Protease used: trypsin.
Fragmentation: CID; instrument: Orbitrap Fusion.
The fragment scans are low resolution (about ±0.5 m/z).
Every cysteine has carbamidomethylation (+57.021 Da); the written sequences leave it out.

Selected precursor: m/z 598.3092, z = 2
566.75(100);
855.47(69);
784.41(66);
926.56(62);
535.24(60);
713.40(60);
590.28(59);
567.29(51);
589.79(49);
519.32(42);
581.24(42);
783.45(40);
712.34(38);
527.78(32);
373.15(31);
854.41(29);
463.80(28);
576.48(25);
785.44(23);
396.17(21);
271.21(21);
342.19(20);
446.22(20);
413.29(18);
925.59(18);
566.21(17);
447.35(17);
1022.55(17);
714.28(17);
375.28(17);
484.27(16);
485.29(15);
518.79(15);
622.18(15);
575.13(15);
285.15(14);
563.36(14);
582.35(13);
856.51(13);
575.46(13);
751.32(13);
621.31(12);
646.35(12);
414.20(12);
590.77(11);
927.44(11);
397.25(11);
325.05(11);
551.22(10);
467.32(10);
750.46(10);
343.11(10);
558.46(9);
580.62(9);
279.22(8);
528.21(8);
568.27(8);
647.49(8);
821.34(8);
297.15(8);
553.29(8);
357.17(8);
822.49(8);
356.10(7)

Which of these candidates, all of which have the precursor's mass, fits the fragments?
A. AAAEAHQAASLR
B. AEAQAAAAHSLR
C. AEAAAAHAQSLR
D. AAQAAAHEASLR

Answer: D, AAQAAAHEASLR. Match counts for b and y ions: 7 for A, 2 for B, 7 for C and 15 for D.

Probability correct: 99%
Fragment ions: 271.21 b(3), 325.05 b(4)-NH3, 342.19 b(4), 375.28 y(3), 396.17 b(5)-NH3, 413.29 b(5), 446.22 y(4), 467.32 b(6)-NH3, 484.27 b(6), 575.46 y(5), 590.28 precursor-NH3(2+), 621.31 b(7), 712.34 y(6), 750.46 b(8), 783.45 y(7), 821.34 b(9), 854.41 y(8), 925.59 y(9)